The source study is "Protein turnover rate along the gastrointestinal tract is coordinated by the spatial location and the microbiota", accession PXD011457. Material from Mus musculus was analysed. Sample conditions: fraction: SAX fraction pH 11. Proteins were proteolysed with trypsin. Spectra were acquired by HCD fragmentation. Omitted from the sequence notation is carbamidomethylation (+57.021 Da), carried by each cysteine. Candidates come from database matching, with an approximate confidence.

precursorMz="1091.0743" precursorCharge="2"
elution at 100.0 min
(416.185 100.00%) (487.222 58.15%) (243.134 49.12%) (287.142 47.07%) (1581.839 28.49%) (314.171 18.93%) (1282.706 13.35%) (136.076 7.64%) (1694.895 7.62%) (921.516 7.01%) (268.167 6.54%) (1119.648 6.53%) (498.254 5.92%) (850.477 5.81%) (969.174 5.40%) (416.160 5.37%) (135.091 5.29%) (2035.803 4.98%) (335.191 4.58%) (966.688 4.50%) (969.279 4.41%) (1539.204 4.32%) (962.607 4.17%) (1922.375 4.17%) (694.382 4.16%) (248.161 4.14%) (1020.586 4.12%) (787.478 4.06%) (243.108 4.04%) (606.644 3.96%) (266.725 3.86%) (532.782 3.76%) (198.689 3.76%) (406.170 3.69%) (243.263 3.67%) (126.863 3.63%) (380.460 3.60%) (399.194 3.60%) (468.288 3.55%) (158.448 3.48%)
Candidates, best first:
* [+42.0106]-MIEAIGNQYVVARPVYSTK, 99%
Modifications: acetylation on the N-terminus
Molecular formula: C98H157N25O29S
Calculated mass: 2180.1300 Da
Precursor mass error: +1.9 ppm
Cleavages seen: 13 of 18
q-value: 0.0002
From protein: Chloride anion exchanger (Slc26a3, Q9WVC8)
Order taken from the database: M1-I2, G6-Q8, P14-V15, T18-K19
Peak assignments:
416.19 → b3
487.22 → b4
243.13 → int IE
287.14 → b2
1581.84 → y14
314.17 → int IEA
1282.71 → y11
136.08 → imm(Y)
921.52 → y8
1119.65 → y10
498.25 → y4
850.48 → y7
335.19 → y3
694.38 → y6
248.16 → y2
1020.59 → y9
243.11 → int NQ
406.17 → int NQY